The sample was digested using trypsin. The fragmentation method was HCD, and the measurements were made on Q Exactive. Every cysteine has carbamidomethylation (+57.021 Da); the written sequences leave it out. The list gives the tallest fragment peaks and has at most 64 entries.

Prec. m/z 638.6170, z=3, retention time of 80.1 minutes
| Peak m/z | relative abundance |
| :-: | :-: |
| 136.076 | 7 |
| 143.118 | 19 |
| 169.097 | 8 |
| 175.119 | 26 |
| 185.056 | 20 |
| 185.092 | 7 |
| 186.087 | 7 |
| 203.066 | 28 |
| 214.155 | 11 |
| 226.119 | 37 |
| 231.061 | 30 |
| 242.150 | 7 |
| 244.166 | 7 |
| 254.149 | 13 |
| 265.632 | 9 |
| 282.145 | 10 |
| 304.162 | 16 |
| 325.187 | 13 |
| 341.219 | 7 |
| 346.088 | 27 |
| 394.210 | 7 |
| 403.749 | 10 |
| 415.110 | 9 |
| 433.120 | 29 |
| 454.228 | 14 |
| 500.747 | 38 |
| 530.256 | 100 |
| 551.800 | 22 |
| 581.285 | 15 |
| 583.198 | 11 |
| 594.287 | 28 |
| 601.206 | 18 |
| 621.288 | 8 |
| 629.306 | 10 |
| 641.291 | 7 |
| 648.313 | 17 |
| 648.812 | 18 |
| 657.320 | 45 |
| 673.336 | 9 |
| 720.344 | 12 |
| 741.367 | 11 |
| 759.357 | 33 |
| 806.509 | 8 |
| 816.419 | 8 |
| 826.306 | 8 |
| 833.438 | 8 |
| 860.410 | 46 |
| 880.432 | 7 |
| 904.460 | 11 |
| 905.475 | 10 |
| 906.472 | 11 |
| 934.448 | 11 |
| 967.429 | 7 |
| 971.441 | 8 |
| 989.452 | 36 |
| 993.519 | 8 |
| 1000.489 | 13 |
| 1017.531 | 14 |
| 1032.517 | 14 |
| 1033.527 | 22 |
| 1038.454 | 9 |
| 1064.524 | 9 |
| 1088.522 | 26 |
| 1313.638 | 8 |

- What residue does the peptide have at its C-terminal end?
  R (arginine).

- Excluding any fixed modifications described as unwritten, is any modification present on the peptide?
  Negative.

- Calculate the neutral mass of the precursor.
  Result 1912.829 Da; calc: (m/z − 1.00728) × 3.

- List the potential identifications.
  DDDSPAPQVETTQPEER (99%)

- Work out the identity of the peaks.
  y1 +R 175.119, y2 +E 304.162, y4 +PE 530.256, y4++ 265.632, y6 +TQ 759.357, y7 +T 860.410, y8 +E 989.452, y9 +V 1088.522, y11 +PQ 1313.638, y11++ 657.320, y13++ +PA 741.367, b2 +DD 231.061, b3 +D 346.088, b4 +S 433.120, b6 +PA 601.206, y5-NH3 641.291, y8-H2O 971.441, y11-H2O++ 648.313, y11-NH3++ 648.812, b4-H2O 415.110, b6-H2O 583.198, a2 203.066, int(PA) 169.097, int(SP) 185.092, int(PQ) 226.119, int(PQV) 325.187, int(PAPQ) 394.210, int(PQVE) 454.228

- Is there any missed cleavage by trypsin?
  No missed sites.

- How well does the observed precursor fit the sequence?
  Calculated m/z: 638.6168; error: +0.3 ppm.